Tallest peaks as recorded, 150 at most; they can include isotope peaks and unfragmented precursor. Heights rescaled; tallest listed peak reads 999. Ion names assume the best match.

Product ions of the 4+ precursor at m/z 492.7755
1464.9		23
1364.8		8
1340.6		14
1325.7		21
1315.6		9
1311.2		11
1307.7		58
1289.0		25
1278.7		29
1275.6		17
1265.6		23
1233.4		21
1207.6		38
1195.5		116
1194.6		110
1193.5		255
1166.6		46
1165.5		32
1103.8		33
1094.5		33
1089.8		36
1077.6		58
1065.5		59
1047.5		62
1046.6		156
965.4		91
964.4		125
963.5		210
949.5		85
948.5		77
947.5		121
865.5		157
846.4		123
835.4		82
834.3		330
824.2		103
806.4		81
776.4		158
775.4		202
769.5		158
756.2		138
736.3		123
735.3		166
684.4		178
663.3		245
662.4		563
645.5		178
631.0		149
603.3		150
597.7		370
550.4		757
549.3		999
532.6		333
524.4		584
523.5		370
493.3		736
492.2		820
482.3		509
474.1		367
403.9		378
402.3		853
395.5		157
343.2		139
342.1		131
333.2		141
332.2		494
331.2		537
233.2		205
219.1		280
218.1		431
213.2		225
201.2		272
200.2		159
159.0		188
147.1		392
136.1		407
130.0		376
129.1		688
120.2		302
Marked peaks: 147.1 is y1, 218.1 is y2, 331.2 is y3, 402.3 is y4, 549.3 is y5, 662.4 is y6, 775.4 is y7, 200.2 is b2, 735.3 is b6, 834.3 is b7, 963.5 is b8, 482.3 is b8++, 532.6 is b9++, 1193.5 is b10, 597.7 is b10++, 474.1 is b12+++, 129.1 is y1-H2O, 201.2 is y2-NH3, 806.4 is a7, 1165.5 is a10, 120.2 is Imm-F, 136.1 is Imm-Y, 663.3 is y6 isotope, 835.4 is b7 isotope, 964.4 is b8 isotope, 1194.6 is b10 isotope
Top candidate: KARESYVETELIFALAK - firm
Modified residues: none | Elemental formula: C90H146N22O27 | Monoisotopic mass: 1967.0728 Da | Precursor error: +0.1 ppm | Intensity explained: 50% | Stretches of unproven order: K1-A2, R3-Y6

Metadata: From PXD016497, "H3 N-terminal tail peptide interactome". Sampled organism(s): Xenopus laevis. The sample: material: egg extract; extract: biotinylated H3.3 N-terminal tail peptide pull-down, streptavidin beads. Digest: trypsin. MS instrument: Orbitrap Fusion | fragmentation: HCD. Expect fragment mass errors of up to 0.5 m/z.